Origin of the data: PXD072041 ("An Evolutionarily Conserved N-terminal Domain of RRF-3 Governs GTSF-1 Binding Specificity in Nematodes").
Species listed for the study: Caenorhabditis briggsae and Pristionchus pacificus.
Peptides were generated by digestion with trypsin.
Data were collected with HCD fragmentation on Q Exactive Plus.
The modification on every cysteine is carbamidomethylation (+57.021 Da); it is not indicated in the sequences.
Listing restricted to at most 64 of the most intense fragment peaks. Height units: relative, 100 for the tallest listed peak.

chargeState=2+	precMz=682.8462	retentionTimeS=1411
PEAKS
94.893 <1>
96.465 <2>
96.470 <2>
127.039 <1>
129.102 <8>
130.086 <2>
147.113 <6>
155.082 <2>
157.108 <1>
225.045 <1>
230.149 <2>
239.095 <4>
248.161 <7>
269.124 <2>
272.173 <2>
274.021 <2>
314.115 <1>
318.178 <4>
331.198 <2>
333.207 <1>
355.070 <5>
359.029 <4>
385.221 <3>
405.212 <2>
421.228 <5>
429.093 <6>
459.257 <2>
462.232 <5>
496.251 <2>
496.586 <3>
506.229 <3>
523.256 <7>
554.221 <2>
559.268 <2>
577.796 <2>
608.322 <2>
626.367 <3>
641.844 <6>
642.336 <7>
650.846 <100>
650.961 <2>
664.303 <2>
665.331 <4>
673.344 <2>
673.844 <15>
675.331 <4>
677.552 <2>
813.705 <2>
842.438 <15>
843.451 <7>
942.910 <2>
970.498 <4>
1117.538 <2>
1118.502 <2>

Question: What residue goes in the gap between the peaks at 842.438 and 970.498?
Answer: Measured gap 128.060 versus residue mass 128.059: a match to glutamine (Q).

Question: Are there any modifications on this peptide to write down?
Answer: Yes. Reportable: oxidation on M9.

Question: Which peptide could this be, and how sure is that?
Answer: RVEQLTDQM(ox)TK
Reliability: confident
Alternatives: -

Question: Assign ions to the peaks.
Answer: precursor-CH4SO(2+) at 650.846, precursor-H2O(2+) at 673.844, b7 at 842.438, y1-H2O at 129.102, y2 at 248.161, y4 at 523.256, y1 at 147.113, b8 at 970.498, y6-CH4SO at 675.331, y4-NH3 at 506.229, b5 at 626.367, b3 at 385.221, b9(2+) at 559.268, y1-NH3 at 130.086, y4-CH4SO at 459.257, b4-NH3 at 496.251, b9 at 1117.538, y2-H2O at 230.149, y3-CH4SO at 331.198

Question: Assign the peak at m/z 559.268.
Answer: Ion: b9(2+). m/z: 559.268. Corresponds to the first 9 residues (RVEQLTDQM), charge 2+.

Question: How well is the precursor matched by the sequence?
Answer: By calculation the m/z is 682.8456, which means an error of +0.9 ppm.